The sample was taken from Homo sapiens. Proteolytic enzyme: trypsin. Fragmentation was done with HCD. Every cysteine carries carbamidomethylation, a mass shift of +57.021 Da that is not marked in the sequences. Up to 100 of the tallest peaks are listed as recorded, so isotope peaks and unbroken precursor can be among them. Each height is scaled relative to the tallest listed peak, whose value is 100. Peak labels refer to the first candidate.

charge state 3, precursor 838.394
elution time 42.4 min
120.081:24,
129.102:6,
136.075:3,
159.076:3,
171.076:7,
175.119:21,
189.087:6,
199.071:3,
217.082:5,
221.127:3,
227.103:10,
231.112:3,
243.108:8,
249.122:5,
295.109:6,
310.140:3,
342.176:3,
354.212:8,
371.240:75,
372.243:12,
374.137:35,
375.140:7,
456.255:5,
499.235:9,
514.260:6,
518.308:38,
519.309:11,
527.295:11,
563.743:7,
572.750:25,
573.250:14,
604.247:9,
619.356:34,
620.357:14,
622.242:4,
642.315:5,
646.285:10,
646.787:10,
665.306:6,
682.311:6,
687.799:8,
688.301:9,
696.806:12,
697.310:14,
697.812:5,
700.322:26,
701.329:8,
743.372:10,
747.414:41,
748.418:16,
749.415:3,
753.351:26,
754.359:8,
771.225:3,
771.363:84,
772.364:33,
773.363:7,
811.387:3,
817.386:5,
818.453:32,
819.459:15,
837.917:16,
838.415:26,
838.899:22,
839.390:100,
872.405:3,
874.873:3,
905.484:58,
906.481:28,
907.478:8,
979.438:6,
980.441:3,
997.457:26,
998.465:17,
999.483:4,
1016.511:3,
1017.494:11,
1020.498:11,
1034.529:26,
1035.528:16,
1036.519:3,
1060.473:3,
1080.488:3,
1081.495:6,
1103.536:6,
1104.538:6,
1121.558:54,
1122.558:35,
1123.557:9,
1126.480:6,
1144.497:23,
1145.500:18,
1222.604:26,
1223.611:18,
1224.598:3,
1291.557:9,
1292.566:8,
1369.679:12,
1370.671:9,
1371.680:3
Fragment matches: 175.12 y1+ +R; 371.24 y3+ +PV; 518.31 y4+ +F; 619.36 y5+ +T; 747.41 y6+ +Q; 818.45 y7+ +A; 905.48 y8+ +S; 1034.53 y9+ +E; 1121.56 y10+ +S; 1222.60 y11+ +T; 1369.68 y12+ +F; 514.26 b4+; 700.32 b6+ +GE; 771.36 b7+ +A; 997.46 b9+ +PE; 499.24 b9++; 1144.50 b10+ +M(ox); 572.75 b10++; 1291.56 b11+ +F; 646.29 b11++; 696.81 b12++ +T; 354.21 y3-NH3+; 1016.51 y9-H2O+; 1017.49 y9-NH3+; 249.12 b4-NH3++; 682.31 b6-H2O+; 753.35 b7-H2O+; 1080.49 b10-CH4SO+; 1126.48 b10-H2O+; 563.74 b10-H2O++; 687.80 b12-H2O++; 688.30 b12-NH3++; 874.87 b16-H2O++; 217.08 a2+; 743.37 a7+; 159.08 int SA; 171.08 int TS-H2O; 189.09 int TS; 227.10 int PE; 295.11 int M(ox)F; 374.14 int PEM(ox); 456.26 int LRGE; 120.08 F immonium; 372.24 y3+ 13C; 375.14 int PEM(ox) 13C; 519.31 y4+ 13C; 573.25 b10++ 13C; 620.36 y5+ 13C; 646.79 b11++ 13C; 697.31 b12++ 13C; 697.81 b12++ 13C2; 701.33 b6+ 13C; 748.42 y6+ 13C; 749.42 y6+ 13C2; 754.36 b7-H2O+ 13C; 772.36 b7+ 13C; 773.36 b7+ 13C2; 819.46 y7+ 13C; 906.48 y8+ 13C; 907.48 y8+ 13C2; 998.47 b9+ 13C; 1035.53 y9+ 13C; 1122.56 y10+ 13C; 1123.56 y10+ 13C2; 1145.50 b10+ 13C; 1223.61 y11+ 13C; 1292.57 b11+ 13C; 1370.67 y12+ 13C; 1371.68 y12+ 13C2
Proposed sequence: EDLRGEAPEM(ox)FTSESAQTFPVR
Assignment confidence: confident
Formula: C107H165N29O39S; Monoisotopic mass: 2512.1540 Da; Explained intensity: 80%; Organism: Homo sapiens